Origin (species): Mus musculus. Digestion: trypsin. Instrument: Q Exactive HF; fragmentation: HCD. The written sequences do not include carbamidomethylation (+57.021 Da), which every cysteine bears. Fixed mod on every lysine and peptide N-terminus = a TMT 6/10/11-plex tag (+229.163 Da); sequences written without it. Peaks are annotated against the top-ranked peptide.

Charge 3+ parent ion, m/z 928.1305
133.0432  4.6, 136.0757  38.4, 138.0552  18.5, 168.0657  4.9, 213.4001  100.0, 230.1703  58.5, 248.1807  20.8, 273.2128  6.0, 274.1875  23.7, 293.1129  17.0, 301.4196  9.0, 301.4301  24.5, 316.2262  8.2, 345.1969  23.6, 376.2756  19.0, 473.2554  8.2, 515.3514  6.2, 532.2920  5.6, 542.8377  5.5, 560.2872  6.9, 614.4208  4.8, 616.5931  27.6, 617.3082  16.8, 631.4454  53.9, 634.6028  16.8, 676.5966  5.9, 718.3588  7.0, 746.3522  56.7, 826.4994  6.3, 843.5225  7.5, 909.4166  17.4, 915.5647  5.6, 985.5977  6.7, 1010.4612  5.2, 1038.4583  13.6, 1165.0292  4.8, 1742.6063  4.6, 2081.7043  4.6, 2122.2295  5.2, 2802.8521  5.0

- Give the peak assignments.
  376.2756 y1 +K, 631.4454 y3 +VR, 316.2262 y3^2, 843.5225 y5 +PD, 985.5977 y7 +AA, 542.8377 y8^2 +V, 345.1969 b1 +D, 473.2554 b2 +Q, 560.2872 b3 +S, 617.3082 b4 +G, 746.3522 b5 +E, 909.4166 b6 +Y, 1038.4583 b7 +E, 515.3514 y2-NH3, 614.4208 y3-NH3, 826.4994 y5-NH3, 532.2920 a3, 718.3588 a5, 1010.4612 a7, 293.1129 int. EY, 133.0432 immonium C(cam), 136.0757 immonium Y, 230.1703 cleaved tag

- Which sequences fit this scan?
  {"DQSGEYECSALNDVAAPDVRK": 0.99}

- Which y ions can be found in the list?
  y1, y3, y5, y7 and y8.

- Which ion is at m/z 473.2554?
  m/z 473.2554 represents b2, namely the first 2 residues (DQ), charge 1+.

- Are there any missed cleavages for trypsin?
  missed=1; after R20.